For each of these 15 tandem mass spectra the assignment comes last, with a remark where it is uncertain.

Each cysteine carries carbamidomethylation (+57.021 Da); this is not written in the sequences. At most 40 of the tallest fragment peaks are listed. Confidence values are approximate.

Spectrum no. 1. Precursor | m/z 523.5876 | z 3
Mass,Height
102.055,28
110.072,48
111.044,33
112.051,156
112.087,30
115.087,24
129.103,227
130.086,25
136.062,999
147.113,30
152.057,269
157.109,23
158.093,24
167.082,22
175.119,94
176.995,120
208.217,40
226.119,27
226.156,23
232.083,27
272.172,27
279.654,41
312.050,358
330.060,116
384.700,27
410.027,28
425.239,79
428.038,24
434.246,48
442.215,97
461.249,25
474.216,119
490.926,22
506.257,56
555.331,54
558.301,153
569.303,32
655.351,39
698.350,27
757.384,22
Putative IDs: unassigned

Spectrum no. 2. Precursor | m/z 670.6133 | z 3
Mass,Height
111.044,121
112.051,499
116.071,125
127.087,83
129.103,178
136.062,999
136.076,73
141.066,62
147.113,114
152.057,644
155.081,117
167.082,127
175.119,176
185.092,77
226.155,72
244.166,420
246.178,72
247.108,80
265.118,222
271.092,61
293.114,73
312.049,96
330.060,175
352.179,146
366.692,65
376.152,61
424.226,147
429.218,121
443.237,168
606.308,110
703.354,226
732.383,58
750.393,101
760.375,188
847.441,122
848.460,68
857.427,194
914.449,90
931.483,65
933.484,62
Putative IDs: unassigned

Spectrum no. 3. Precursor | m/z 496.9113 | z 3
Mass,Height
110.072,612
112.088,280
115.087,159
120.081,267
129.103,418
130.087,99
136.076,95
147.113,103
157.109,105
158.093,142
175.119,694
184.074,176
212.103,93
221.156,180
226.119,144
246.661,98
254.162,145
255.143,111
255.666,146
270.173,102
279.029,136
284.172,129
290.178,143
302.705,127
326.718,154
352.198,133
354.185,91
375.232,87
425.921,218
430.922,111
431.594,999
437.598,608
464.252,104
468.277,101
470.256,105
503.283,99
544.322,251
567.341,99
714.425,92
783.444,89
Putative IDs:
1) RRKS[+79.9663]S[+79.9663]GLGQALR: near certain, 99%
Peak labels: imm R-NH3 = 112.088 | b2++ = 157.109 | y1-NH3 = 158.093 | y1 = 175.119 | b3++ = 221.156 | b4-H3PO4++ = 255.666 | precursor-H3PO4+++ = 464.252 | y5 = 544.322 | y7 = 714.425 | y8-H3PO4 = 783.444

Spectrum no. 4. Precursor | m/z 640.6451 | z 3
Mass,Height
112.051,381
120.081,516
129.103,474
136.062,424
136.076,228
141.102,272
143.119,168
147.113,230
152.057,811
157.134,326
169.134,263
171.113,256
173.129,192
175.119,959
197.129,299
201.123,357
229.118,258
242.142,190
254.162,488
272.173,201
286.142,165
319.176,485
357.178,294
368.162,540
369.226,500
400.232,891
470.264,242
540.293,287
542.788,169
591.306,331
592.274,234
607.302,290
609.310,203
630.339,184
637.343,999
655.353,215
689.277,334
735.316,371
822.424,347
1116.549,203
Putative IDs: no peptide assigned

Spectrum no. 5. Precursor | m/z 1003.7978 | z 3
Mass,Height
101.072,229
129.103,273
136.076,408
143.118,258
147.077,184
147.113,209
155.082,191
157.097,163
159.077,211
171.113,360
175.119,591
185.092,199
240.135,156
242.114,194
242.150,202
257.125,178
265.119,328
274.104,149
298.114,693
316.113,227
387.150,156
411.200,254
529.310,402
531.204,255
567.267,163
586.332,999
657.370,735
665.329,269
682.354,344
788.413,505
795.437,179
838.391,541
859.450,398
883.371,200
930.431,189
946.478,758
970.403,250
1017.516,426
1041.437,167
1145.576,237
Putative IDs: no confident match

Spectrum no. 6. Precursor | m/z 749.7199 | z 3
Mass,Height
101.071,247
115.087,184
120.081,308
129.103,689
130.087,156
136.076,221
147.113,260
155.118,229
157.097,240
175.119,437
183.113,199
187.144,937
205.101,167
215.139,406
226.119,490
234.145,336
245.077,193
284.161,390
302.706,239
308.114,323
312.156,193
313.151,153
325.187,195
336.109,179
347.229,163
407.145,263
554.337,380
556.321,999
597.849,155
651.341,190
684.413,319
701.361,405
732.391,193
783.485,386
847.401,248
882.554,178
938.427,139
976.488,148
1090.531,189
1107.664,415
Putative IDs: none found

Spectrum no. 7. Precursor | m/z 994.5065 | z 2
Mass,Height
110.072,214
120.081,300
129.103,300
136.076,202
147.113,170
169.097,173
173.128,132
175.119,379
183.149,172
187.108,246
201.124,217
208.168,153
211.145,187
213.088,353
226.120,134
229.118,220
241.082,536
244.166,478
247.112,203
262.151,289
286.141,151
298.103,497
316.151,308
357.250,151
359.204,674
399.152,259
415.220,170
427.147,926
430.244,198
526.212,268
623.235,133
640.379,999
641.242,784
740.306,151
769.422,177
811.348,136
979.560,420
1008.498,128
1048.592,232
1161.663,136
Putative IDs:
1) VSIDLSNLS[+79.9663]PIEPLAPSR: near certain, 98%
Peak labels: b2-H2O = 169.097 | y1 = 175.119 | b2 = 187.108 | y2 = 262.151 | int(SID) = 316.151 | y3 = 359.204 | b4 = 415.220 | y4 = 430.244 | y6 = 640.379 | y7 = 769.422 | y9 = 979.560 | y11-H3PO4 = 1161.663

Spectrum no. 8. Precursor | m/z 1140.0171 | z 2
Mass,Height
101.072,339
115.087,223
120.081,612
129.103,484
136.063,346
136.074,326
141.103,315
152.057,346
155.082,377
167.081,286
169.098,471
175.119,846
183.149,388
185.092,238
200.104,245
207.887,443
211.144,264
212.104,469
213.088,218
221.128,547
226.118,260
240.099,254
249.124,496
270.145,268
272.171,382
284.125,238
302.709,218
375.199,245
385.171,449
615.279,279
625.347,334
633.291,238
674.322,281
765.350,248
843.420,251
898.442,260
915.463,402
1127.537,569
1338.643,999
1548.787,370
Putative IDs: unassigned

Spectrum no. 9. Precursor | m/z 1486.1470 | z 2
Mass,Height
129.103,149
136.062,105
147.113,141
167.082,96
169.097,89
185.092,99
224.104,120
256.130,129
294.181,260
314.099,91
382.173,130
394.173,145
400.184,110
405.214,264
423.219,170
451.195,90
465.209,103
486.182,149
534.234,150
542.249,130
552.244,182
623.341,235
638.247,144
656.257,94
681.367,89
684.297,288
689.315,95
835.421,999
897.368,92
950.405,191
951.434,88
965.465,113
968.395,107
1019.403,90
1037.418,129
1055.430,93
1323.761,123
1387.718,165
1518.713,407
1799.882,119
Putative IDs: not identified

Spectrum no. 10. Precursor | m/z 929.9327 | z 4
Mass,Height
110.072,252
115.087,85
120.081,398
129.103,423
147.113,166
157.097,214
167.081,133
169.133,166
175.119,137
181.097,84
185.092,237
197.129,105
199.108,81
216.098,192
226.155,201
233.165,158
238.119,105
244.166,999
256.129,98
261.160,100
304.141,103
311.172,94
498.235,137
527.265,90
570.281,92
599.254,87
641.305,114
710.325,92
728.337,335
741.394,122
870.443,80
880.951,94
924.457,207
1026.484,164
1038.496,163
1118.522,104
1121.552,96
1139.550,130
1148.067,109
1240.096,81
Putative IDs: none found

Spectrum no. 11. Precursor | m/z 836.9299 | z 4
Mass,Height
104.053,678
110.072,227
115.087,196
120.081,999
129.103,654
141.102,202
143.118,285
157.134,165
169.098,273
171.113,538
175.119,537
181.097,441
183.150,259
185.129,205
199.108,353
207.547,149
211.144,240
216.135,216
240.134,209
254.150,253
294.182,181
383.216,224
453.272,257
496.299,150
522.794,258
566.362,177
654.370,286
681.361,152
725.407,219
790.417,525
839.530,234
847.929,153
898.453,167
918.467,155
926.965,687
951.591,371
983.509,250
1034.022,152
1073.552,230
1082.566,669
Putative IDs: not identified

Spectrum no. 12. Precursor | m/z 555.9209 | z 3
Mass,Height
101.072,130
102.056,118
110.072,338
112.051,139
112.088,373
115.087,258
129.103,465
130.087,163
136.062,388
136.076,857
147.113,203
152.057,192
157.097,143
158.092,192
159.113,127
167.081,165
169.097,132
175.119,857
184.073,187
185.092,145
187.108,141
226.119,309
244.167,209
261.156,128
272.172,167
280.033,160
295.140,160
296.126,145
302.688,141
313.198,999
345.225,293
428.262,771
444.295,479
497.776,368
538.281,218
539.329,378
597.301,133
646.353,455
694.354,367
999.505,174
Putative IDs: none found

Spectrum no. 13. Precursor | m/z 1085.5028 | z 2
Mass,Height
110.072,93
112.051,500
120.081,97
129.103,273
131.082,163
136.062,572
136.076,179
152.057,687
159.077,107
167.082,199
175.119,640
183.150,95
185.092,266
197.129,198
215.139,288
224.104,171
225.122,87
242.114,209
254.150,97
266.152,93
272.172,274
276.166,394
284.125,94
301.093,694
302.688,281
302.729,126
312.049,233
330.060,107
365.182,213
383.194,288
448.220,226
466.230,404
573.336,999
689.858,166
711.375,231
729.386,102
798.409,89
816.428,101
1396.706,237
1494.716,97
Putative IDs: none found

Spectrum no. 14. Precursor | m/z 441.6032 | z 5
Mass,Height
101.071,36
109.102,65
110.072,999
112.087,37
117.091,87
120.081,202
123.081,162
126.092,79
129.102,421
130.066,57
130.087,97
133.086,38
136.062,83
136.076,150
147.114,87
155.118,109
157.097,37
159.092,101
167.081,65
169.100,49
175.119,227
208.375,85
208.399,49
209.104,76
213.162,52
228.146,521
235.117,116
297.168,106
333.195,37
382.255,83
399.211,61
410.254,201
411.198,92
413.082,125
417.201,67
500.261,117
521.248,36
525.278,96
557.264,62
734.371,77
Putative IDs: unknown

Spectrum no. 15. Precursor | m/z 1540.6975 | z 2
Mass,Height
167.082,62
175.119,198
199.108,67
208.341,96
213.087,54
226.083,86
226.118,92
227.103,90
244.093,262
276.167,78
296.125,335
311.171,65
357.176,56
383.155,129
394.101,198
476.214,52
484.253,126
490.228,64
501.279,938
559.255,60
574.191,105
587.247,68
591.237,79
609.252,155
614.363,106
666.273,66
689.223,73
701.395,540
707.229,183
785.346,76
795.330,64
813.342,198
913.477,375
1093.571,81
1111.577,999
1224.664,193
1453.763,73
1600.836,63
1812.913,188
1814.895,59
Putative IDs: none found

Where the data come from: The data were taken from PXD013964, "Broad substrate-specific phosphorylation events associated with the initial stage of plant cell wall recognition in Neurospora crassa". The sample was sourced from Neurospora crassa. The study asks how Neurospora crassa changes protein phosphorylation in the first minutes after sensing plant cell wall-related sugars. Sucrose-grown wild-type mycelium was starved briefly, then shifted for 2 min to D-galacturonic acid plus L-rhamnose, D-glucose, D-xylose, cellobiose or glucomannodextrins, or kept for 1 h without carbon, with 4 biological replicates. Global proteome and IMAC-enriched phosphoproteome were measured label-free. Source instrument: Q Exactive.